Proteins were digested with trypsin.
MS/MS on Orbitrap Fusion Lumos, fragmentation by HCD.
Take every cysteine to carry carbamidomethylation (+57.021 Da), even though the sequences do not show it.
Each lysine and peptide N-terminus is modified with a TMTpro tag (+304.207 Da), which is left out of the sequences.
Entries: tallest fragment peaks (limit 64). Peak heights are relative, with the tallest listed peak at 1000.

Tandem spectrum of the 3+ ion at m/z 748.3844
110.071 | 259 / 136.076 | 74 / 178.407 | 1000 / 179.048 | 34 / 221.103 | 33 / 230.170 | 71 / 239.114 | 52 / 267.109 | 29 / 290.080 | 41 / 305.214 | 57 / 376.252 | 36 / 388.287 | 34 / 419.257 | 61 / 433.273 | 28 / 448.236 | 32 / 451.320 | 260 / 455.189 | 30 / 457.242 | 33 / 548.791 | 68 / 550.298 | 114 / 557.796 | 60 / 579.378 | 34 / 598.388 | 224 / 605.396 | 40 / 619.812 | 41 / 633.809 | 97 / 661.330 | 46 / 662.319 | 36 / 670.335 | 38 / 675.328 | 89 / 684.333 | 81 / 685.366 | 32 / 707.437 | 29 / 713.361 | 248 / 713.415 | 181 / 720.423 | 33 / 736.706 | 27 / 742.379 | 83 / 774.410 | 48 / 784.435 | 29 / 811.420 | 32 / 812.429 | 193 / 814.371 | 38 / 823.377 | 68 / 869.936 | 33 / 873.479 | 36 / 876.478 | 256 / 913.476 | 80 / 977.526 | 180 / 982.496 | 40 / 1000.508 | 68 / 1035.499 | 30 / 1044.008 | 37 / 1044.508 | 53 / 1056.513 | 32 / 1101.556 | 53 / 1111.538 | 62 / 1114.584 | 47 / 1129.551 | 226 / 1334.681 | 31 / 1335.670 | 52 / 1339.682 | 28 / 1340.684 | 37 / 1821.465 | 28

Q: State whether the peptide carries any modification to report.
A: Modifications to report: none.

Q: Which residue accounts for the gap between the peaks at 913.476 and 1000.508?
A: Gap of 87.032 observed, consistent with residue mass 87.032 for serine (S).

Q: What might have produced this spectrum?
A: NMYVTSEHTYDFK (99%)

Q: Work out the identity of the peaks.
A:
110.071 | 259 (immonium H) / 136.076 | 74 (immonium Y) / 178.407 | 1000 (unknown) / 179.048 | 34 (unknown) / 221.103 | 33 (internal HT-H2O) / 230.170 | 71 (unknown) / 239.114 | 52 (internal HT) / 267.109 | 29 (internal EH) / 290.080 | 41 (unknown) / 305.214 | 57 (cleaved tag) / 376.252 | 36 (unknown) / 388.287 | 34 (unknown) / 419.257 | 61 (b1) / 433.273 | 28 (unknown) / 448.236 | 32 (unknown) / 451.320 | 260 (y1) / 455.189 | 30 (internal TSEH) / 457.242 | 33 (unknown) / 548.791 | 68 (y6-H2O(2+)) / 550.298 | 114 (b2) / 557.796 | 60 (y6(2+)) / 579.378 | 34 (unknown) / 598.388 | 224 (y2) / 605.396 | 40 (unknown) / 619.812 | 41 (unknown) / 633.809 | 97 (b8(2+)) / 661.330 | 46 (unknown) / 662.319 | 36 (unknown) / 670.335 | 38 (unknown) / 675.328 | 89 (b9-H2O(2+)) / 684.333 | 81 (b9(2+)) / 685.366 | 32 (a3) / 707.437 | 29 (unknown) / 713.361 | 248 (b3) / 713.415 | 181 (y3) / 720.423 | 33 (unknown) / 736.706 | 27 (unknown) / 742.379 | 83 (precursor-H2O(3+)) / 774.410 | 48 (unknown) / 784.435 | 29 (a4) / 811.420 | 32 (unknown) / 812.429 | 193 (b4) / 814.371 | 38 (b11-H2O(2+)) / 823.377 | 68 (b11(2+)) / 869.936 | 33 (unknown) / 873.479 | 36 (unknown) / 876.478 | 256 (y4) / 913.476 | 80 (b5) / 977.526 | 180 (y5) / 982.496 | 40 (b6-H2O) / 1000.508 | 68 (b6) / 1035.499 | 30 (unknown) / 1044.008 | 37 (unknown) / 1044.508 | 53 (unknown) / 1056.513 | 32 (unknown) / 1101.556 | 53 (a7) / 1111.538 | 62 (b7-H2O) / 1114.584 | 47 (y6) / 1129.551 | 226 (b7) / 1334.681 | 31 (unknown) / 1335.670 | 52 (unknown) / 1339.682 | 28 (unknown) / 1340.684 | 37 (unknown) / 1821.465 | 28 (unknown)